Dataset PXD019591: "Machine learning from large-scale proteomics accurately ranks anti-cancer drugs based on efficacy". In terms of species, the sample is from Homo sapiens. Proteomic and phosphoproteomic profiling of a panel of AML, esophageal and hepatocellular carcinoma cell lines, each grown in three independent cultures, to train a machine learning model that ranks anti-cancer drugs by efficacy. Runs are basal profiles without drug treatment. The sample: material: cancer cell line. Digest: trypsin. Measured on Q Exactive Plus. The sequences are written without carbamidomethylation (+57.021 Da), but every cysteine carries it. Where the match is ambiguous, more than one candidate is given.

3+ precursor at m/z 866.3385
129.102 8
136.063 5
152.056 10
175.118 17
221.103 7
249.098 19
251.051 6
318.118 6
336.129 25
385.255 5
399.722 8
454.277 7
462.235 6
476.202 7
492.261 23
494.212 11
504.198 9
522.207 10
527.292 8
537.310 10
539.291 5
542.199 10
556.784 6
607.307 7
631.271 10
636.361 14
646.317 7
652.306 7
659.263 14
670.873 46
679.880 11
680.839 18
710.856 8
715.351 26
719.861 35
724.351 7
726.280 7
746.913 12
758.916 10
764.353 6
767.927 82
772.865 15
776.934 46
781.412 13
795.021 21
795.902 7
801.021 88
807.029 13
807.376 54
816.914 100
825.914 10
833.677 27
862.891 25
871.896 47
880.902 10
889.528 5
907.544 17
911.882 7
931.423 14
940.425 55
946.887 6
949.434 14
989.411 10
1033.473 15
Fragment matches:
parent-98^3+	833.68
y12-98^2+	715.35
b3	336.13
y8^2+	492.26
b2	249.10
y11^2+	680.84
y1	175.12
y13-98^2+	772.87
b5	659.26
y6-17	781.41
a4	494.21
b4	522.21
y16-98^2+	989.41
a5	631.27
b4-18	504.20
y6^2+	399.72
y10^2+	607.31
a2	221.10
b3-18	318.12
y9^2+	556.78
y3	385.26
Suggested sequence: (-17.03)-QHSWHES(+79.97)DS(+79.97)FTENAPCRPLR
How sure: 95%
Chemical formula: C104H151N33O40P2S
Precursor error: -2.1 ppm
Intensity explained: 24%
Cleavages seen: 11 of 19
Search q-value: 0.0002
Neutral mass: 2595.994 Da